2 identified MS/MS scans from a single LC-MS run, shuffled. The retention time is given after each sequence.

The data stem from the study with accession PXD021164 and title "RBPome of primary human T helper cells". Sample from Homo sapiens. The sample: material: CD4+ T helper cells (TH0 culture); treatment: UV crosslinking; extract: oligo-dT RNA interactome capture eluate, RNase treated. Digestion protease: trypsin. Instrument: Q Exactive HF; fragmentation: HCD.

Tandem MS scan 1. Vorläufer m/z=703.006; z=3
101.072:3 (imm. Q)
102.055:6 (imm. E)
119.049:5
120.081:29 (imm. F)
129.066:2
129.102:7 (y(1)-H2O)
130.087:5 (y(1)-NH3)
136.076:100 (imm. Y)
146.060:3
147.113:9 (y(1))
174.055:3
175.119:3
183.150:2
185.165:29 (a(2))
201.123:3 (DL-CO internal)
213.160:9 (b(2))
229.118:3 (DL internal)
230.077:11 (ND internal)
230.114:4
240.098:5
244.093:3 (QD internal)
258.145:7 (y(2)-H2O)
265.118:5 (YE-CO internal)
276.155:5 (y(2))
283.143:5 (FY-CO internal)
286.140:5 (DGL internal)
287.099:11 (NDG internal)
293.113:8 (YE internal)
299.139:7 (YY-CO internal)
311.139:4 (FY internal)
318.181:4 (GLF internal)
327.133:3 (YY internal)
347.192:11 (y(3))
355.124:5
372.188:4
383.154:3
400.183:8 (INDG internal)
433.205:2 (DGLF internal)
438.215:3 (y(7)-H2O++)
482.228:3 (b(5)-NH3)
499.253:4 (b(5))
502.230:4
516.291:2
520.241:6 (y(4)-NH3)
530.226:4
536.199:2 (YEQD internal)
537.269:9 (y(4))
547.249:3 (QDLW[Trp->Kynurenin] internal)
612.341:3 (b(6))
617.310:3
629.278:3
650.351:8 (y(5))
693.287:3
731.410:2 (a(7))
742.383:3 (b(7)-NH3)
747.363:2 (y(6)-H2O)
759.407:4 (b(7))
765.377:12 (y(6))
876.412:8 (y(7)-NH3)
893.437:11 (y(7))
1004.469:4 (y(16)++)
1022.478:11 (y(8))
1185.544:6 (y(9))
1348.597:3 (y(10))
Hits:
1. VINDGLFYYEQDLW[Trp->Kynurenin]AEK 90%
Retention time: 106.0 min

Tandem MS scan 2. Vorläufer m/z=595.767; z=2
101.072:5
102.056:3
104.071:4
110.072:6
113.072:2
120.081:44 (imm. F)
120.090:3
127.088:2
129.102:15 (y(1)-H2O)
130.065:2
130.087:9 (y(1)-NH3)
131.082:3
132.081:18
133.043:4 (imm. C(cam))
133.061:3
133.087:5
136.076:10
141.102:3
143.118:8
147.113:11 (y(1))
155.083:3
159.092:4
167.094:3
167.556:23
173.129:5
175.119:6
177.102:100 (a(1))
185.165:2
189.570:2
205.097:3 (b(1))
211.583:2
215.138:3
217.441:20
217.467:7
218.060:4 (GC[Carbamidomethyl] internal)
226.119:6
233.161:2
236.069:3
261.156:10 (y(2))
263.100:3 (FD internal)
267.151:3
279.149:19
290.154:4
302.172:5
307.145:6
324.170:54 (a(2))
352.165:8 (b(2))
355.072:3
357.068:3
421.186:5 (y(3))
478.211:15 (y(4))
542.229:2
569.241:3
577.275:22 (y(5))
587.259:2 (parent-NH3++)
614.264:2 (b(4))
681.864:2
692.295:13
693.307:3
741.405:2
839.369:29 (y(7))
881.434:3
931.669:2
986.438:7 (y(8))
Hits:
1. [Carbamidomethyl]-FFFDVGC[Carbamidomethyl]NK 90%
Retention time: 95.4 min